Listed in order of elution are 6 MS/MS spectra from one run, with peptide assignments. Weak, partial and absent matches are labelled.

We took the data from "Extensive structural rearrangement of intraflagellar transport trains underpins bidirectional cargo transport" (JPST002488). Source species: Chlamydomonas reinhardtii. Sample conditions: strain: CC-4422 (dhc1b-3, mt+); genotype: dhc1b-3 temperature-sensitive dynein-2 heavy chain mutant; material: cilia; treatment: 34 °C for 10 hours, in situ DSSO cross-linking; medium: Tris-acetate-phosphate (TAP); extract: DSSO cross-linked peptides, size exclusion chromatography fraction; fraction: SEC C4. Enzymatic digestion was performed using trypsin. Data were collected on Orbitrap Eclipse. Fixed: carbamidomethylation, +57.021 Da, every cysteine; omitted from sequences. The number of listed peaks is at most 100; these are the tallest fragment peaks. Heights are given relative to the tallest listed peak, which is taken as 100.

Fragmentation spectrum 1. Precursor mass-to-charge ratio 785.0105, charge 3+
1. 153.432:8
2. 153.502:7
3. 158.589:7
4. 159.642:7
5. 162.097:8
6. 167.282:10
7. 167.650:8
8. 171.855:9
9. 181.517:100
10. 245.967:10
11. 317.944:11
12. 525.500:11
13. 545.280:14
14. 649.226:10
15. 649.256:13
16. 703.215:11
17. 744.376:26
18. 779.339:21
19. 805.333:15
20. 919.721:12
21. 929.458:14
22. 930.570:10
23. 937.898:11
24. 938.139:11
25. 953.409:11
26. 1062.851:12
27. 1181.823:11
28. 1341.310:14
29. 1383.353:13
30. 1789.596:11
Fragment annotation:
y5	545.280
y8	744.376
p-NH3 3+	779.339
b18 2+	805.333
y10	929.458
b9	953.409
First choice: ARTDHDAADGGGGGGEGQGAAANQGR 60%; alternatively other 40%

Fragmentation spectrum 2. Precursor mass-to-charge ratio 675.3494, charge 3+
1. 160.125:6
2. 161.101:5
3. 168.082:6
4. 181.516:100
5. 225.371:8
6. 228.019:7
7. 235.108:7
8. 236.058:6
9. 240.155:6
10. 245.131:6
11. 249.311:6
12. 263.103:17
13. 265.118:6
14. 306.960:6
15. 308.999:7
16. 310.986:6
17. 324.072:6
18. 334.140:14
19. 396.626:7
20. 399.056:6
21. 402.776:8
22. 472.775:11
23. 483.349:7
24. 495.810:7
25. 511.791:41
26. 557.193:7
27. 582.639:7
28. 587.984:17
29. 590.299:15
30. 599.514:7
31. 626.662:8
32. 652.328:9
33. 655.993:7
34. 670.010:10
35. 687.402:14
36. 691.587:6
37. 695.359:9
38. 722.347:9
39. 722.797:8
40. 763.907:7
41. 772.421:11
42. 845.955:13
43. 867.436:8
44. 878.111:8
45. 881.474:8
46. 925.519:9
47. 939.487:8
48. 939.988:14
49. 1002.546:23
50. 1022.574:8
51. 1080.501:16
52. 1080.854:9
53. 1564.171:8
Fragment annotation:
a2	235.108
b2	263.103
b3	334.140
y8 2+	472.775
y15 3+	587.984
y6	687.402
y13-NH3 2+	763.907
y13 2+	772.421
y14 2+	845.955
y15 2+	881.474
b9	1080.501
First choice: FDAFLKENDEKVQEAIK 90%
Bond coverage: 5 of 16 | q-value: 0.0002 | Protein match: Cilia- and flagella-associated protein 100 (FAP100, A8I4E9) | Taxon: Chlamydomonas reinhardtii

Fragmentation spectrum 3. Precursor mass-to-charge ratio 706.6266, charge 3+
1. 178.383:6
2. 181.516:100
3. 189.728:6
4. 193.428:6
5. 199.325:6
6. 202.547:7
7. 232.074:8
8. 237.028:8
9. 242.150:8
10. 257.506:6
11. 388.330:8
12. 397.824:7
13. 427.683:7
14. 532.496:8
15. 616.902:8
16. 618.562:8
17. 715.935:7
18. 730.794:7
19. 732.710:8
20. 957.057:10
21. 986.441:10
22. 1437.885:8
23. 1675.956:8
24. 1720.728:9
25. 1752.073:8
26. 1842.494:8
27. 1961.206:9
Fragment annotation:
b2	232.074
y8	986.441
First choice: CAPEDPDTM[Oxidation]VNTGCIM[Oxidation]FK 60%; alternatively other 40%

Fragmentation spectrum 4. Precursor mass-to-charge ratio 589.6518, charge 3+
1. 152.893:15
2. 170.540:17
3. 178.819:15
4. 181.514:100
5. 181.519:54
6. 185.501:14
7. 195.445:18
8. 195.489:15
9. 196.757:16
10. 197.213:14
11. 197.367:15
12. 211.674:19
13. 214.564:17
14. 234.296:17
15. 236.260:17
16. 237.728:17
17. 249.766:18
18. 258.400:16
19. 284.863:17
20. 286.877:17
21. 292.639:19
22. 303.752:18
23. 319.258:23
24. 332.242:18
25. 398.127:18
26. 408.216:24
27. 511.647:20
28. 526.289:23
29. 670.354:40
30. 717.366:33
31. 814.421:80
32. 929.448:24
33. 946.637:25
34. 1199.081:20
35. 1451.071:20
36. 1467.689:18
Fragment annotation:
int. PSLLD	526.289
y11 2+	670.354
y5	717.366
y6	814.421
y7	929.448
First choice: LSQVPSLLDPWNEIR 90%
Bond coverage: 4 of 14 | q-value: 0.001 | Protein match: Dynein regulatory complex subunit 3 (DRC3, A8IVX2) | Taxon: Chlamydomonas reinhardtii

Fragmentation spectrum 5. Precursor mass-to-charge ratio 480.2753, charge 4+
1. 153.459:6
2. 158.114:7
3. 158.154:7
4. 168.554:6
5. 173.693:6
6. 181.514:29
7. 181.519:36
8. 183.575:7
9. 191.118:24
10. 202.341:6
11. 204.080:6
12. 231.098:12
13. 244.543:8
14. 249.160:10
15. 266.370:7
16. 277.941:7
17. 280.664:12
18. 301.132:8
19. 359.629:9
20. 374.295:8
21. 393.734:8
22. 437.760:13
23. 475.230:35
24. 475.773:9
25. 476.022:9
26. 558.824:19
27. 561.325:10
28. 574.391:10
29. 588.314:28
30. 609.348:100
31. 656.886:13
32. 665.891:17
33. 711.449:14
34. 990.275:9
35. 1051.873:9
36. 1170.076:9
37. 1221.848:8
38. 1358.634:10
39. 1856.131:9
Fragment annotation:
a2	191.118
int. TE	231.098
int. YH	301.132
y13 4+	393.734
y7 2+	437.760
b4	475.230
p-H2O 4+	475.773
p-NH3 4+	476.022
y9 2+	558.824
y5	574.391
b5	588.314
y10 2+	609.348
y11-H2O 2+	656.886
y11 2+	665.891
y6	711.449
First choice: AFQQILTEIYHIVSKK 90%
Bond coverage: 8 of 15 | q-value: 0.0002 | Protein match: Ras-related protein YPTC6 (YPTC6, Q39572) | Taxon: Chlamydomonas reinhardtii

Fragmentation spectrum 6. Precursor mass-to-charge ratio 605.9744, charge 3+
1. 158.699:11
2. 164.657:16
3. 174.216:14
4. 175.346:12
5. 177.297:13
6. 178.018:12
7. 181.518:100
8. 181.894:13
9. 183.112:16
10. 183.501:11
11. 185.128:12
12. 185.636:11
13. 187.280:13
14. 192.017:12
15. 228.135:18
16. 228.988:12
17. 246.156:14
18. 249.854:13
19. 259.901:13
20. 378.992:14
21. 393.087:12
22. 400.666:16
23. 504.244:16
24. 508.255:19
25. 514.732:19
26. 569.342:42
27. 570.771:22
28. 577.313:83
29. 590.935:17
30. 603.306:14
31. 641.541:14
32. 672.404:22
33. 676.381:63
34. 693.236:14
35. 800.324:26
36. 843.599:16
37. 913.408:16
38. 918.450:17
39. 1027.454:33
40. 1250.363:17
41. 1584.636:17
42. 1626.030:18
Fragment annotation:
y5	577.313
y6	676.381
b7	800.324
b8	913.408
b9	1027.454
First choice: SPQPM[Oxidation]QDINLVASLMR 90%
Bond coverage: 5 of 15 | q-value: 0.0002